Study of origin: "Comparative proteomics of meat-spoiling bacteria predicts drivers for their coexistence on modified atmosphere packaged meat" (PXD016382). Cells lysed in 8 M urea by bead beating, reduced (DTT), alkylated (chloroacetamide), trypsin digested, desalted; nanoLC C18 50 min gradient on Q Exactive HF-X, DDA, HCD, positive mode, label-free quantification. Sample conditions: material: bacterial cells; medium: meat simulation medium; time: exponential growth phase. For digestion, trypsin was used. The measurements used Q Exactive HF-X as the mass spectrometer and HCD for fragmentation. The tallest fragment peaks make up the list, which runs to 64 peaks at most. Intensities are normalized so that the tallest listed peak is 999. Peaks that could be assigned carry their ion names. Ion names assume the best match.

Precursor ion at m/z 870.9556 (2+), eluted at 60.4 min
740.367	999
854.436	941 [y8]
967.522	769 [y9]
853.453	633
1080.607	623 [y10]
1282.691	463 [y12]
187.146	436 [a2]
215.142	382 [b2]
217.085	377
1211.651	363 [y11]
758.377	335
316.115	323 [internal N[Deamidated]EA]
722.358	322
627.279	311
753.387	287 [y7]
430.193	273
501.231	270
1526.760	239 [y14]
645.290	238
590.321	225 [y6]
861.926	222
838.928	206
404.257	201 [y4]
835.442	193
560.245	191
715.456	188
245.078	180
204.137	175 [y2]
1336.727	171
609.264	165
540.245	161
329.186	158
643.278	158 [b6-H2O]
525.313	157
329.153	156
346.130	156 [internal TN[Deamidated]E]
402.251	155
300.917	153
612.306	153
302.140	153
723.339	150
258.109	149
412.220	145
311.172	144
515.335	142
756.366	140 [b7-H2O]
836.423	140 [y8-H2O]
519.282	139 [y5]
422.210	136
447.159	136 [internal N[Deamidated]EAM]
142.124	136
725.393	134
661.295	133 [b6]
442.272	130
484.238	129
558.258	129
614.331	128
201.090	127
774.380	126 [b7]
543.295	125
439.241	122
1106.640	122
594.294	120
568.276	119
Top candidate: LTN[Deamidated]EAMLITYADSLGK (0.30)
Precursor neutral mass: 1739.897 Da